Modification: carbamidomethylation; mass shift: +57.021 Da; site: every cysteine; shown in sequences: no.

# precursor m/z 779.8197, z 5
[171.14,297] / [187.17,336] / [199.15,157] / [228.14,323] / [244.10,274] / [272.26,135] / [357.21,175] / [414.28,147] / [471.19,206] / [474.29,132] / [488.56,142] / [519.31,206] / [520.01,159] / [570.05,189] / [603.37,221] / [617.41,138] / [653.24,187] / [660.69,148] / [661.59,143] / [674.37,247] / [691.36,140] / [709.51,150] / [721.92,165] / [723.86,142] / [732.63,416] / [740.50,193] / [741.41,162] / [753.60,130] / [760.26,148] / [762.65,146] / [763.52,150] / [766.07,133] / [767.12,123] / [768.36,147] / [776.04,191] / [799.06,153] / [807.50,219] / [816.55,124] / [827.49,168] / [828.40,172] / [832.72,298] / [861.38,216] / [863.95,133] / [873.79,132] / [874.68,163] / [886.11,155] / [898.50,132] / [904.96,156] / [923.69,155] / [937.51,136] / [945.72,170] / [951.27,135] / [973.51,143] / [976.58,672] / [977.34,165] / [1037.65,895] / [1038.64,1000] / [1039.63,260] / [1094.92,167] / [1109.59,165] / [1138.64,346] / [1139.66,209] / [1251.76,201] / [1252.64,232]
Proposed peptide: [Acetyl]-AGGEGGVTLGQPHLSRQDLATLDVTKLTPLSHEVISR (0.90)
Modified residues: acetylation on the N-terminus
Formula: C168H280N50O56
Calculated mass: 3894.0599 Da
Explained intensity: 35%
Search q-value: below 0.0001
Protein's organism: Mus musculus
Neutral mass: 3894.062 Da
Order not shown by the fragments: A1-G2, T8-Q11, P12-H13, L14-K26, P29-L30, V34-R37
Matched peaks: b2 = 171.14, b3 = 228.14, b4 = 357.21, b5 or y7(2+) = 414.28, b6 = 471.19, y4 = 474.29, y9(2+) = 519.31, y10(2+) = 570.05, y5 = 603.37, y6 = 740.50, y7 = 827.49, y24(3+) = 898.50, y26(3+) = 976.58, y9 = 1037.65, y30(3+) = 1109.59, y10 = 1138.64, y10 13C = 1139.66, y11 = 1251.76

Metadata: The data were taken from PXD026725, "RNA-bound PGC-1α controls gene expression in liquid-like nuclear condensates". The analysed material came from Mus musculus. Protease used: trypsin. The fragment scans are low resolution (about ±0.5 m/z).